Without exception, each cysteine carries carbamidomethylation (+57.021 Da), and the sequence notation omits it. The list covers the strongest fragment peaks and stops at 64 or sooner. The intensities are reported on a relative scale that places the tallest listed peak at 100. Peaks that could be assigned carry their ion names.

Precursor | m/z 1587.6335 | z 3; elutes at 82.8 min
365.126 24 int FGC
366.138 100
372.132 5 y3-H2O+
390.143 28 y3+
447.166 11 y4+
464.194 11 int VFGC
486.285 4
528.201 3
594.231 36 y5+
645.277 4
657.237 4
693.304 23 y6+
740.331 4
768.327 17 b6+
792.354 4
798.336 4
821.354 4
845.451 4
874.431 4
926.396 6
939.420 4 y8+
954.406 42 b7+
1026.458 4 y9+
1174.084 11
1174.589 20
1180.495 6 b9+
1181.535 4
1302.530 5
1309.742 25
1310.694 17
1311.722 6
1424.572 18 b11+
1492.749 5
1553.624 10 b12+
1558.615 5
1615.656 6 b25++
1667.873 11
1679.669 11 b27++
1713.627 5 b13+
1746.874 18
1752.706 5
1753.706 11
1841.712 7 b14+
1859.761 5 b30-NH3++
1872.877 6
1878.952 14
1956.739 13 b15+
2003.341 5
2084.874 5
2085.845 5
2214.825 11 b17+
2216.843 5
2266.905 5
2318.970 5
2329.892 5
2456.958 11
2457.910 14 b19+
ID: DTWVEHWPEEDECQDEENQ[Deamidated]KQCQDLGAFTESM[Oxidation]VVFGCPN
Probability correct: 35%
Next best: DTWVEHWPEEDECQDEEN[Deamidated]QKQCQDLGAFTESM[Oxidation]VVFGCPN, probability 20%; DTWVEHWPEEDECQDEENQKQCQ[Deamidated]DLGAFTESM[Oxidation]VVFGCPN, probability 10%; DTWVEHWPEEDECQDEENQKQ[Deamidated]CQDLGAFTESM[Oxidation]VVFGCPN, probability 10%; another sequence or form, probability 25%
Neutral mass: 4759.879 Da

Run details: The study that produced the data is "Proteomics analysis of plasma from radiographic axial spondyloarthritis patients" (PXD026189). Sample from Homo sapiens. Plasma depleted of six abundant proteins (Hu6 affinity cartridge), short SDS-PAGE migration, single band excised, trypsin digestion, label-free LC-MS/MS on Q Exactive HF. Conditions of this sample: material: depleted plasma; time: baseline; treatment: none (pre-treatment); clinical group: axial spondyloarthritis, non-responder. Proteins were cut into peptides with trypsin. Mass spectrometer used: Q Exactive HF.